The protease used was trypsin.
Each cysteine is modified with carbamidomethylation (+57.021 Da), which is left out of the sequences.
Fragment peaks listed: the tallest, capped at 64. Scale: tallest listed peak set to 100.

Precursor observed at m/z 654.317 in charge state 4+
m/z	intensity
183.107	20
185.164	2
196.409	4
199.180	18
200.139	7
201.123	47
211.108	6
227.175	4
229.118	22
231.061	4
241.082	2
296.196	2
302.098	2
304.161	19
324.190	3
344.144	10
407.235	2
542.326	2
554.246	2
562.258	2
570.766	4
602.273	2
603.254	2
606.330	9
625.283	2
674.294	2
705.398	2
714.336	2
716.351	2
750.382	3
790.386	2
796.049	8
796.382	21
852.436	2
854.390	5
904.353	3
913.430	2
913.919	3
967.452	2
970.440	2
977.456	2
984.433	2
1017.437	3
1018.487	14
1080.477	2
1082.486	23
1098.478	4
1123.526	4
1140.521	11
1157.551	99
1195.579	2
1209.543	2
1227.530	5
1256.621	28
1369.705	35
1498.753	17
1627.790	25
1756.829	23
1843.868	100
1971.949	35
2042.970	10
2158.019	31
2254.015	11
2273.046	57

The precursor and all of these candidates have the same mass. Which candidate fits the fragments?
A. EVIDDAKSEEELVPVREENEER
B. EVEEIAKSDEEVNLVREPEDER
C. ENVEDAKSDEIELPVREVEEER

The answer is A.

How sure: 0.99
Annotation:
internal-AK 200.14
a2 201.12
b2-H2O 211.11
b2 229.12
internal-DD 231.06
internal-VPV 296.20
internal-DDA 302.10
y2 304.16
b3-H2O 324.19
internal-IDD 344.14
b5-H2O 554.25
y9-NH3++ 570.77
b6-H2O 625.28
y20+++ 796.05
y20+++ 13C 796.38
y15-H2O++ 913.43
y15-NH3++ 913.92
b9-NH3 970.44
y9-NH3 1140.52
y9 1157.55
b11-H2O 1227.53
y10 1256.62
y11 1369.71
y12 1498.75
y13 1627.79
y14 1756.83
y15 1843.87
y16 1971.95
y18 2158.02
y19 2273.05